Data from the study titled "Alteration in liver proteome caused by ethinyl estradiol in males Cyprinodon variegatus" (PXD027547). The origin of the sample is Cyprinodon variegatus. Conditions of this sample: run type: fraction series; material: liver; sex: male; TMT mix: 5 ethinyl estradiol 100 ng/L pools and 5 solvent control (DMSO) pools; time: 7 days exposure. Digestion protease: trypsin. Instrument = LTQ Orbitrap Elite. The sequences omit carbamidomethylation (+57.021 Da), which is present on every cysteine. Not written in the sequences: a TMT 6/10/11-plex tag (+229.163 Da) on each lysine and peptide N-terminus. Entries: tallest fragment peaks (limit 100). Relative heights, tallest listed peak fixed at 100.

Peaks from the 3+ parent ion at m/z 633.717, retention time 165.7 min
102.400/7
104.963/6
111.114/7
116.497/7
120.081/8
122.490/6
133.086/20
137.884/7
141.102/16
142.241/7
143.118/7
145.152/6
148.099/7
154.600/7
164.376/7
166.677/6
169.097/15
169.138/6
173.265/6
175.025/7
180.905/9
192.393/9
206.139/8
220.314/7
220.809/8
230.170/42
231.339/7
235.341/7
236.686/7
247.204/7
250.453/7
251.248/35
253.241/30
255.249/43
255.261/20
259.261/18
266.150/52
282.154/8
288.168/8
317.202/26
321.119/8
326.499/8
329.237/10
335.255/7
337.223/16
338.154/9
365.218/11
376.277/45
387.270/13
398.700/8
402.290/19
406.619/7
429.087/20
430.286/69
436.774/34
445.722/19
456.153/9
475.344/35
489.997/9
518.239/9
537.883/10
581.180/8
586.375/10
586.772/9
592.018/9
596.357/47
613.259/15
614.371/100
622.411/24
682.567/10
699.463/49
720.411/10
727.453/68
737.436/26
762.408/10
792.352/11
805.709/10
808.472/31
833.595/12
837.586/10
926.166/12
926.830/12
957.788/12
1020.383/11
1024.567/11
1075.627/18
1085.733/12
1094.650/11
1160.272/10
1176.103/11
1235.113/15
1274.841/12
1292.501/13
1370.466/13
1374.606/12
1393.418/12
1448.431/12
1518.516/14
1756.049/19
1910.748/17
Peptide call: SIPSLPPAVADFVK
Estimated probability: 0.99
Molecular formula: C84[13C]8H149N17[15N]2O23
Calculated mass: 1898.1283 Da
Explained intensity: 42%
Backbone bonds with an ion: 10 of 13
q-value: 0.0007
Protein match: phosphoenolpyruvate carboxykinase (GTP) (A0A3Q2FEZ2)
Taxon: Cyprinodon variegatus
Observed mass: 1898.129 Da
Cleavage: one end was not made by the enzyme
Order not fixed by the main ion series: P3-S4, P7-V9
Annotated peaks:
y1	376.277
y2	475.344
y3	622.411
y4	737.436
y5	808.472
y8	1075.627
b1	317.202
b2	430.286
b4	614.371
b5	727.453
y4-NH3	720.411
b4-H2O	596.357
a2	402.290
a4	586.375
a5	699.463
int(PPA)	266.150
int(PPAV)	365.218
immonium F	120.081
cleaved tag	230.170